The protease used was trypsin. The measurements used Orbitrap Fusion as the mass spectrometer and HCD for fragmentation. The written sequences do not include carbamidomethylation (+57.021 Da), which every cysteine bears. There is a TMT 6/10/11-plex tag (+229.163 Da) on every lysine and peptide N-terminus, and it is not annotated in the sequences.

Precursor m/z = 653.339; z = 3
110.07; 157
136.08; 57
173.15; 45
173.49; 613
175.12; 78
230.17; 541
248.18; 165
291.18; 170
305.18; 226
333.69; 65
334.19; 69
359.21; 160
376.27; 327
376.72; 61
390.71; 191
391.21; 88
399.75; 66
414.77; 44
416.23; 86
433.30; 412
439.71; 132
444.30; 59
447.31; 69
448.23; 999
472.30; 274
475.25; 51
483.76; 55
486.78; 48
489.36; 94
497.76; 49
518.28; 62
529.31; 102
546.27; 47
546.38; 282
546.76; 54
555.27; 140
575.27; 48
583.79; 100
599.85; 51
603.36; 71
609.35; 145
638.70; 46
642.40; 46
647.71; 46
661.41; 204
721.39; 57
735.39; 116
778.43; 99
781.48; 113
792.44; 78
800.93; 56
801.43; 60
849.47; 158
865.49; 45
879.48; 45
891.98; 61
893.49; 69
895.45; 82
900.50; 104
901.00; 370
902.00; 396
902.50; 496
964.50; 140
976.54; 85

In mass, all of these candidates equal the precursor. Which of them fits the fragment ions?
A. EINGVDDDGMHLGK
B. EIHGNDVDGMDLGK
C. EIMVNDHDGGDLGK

B, peptide EIHGNDVDGMDLGK.

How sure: 99%
Peak annotations:
ion	m/z
immonium H	110.07
cleaved tag	230.17
b3(2+)	305.18
b4(2+)	333.69
b1	359.21
y1	376.27
b5(2+)	390.71
y6-18(2+)	416.23
y2	433.30
b6-17(2+)	439.71
a2	444.30
b6(2+)	448.23
b2	472.30
b7(2+)	497.76
b8-18(2+)	546.27
y3	546.38
b8-17(2+)	546.76
b8(2+)	555.27
b9-17(2+)	575.27
b9(2+)	583.79
b3	609.35
y4	661.41
y5	792.44
y6	849.47
b6	895.45
y7	964.50
Probably co-isolated: GELLRPSPTCEIK/3 at m/z 653.37, with y2 489.36, b3 529.31, b4 642.40, y4 778.43, y5 879.48, y6 976.54